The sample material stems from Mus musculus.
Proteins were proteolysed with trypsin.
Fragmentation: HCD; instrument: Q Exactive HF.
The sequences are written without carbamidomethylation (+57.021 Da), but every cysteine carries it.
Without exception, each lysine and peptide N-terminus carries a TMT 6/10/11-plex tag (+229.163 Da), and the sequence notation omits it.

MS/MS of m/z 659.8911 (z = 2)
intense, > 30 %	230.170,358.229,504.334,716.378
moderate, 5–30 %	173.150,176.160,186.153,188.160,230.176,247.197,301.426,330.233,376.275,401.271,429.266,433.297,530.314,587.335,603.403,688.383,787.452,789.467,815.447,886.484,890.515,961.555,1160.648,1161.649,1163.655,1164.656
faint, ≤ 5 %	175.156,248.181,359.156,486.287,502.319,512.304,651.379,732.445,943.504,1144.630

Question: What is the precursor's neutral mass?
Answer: That works out to 1317.768 Da: (m/z − 1.00728) × 2.

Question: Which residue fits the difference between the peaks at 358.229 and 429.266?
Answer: The match is alanine (A): gap 71.037, residue mass 71.037.

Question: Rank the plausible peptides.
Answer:
1. QATGEVAGK (firm, 99%)

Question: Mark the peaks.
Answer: 230.170 whole tag, 330.233 a1, 358.229 b1, 359.156 internal ATGE, 376.275 y1, 401.271 a2, 429.266 b2, 433.297 y2, 502.319 a3, 504.334 y3, 512.304 b3-H2O, 530.314 b3, 587.335 b4, 603.403 y4, 651.379 p-NH3++, 688.383 a5, 716.378 b5, 732.445 y5, 787.452 a6, 789.467 y6, 815.447 b6, 886.484 b7, 890.515 y7, 943.504 b8, 961.555 y8

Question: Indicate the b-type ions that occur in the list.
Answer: b1, b2, b3, b4, b5, b6, b7 and b8.

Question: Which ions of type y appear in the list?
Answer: y1, y2, y3, y4, y5, y6, y7 and y8.

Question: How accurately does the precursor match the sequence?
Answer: From the calculated m/z, 659.8902, an error of +1.4 ppm follows.